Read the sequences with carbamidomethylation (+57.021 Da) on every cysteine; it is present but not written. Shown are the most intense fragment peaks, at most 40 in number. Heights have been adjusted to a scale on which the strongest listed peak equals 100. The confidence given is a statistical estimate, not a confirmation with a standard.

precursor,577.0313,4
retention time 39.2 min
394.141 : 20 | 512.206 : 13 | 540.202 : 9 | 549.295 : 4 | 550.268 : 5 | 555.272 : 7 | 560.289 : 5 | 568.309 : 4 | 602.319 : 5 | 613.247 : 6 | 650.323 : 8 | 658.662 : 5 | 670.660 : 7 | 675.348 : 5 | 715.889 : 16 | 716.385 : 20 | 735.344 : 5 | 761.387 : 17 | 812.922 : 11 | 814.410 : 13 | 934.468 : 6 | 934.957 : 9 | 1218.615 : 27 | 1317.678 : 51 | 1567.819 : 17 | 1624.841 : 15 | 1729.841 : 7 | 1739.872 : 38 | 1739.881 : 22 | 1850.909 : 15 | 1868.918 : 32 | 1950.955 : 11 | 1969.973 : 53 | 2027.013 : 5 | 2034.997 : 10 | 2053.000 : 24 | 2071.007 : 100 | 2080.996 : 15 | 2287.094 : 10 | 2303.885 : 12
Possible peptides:
1. AYTTEDGHIVTFRPDLNAER [firm, 99%]
PTMs: none | Elemental formula: C100H153N29O34 | Precursor mass error: -7.5 ppm | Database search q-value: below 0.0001 | Neutral mass: 2304.096 Da | Residues whose order the peaks leave open: A1-Y2, T11-R13, P14-D15, L16-R20
Matched peaks: y5 602.32, y12^2 715.89, y12^2 isotope 716.39, y14^2 812.92, y7 814.41, y16^2 934.96, y10 1218.62, y11 1317.68, y13 1567.82, y14 1624.84, y15 1739.88, y16-H2O 1850.91, y16 1868.92, y17 1969.97, y18-H2O 2053.00, y18 2071.01

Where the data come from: Peptides were generated by digestion with trypsin.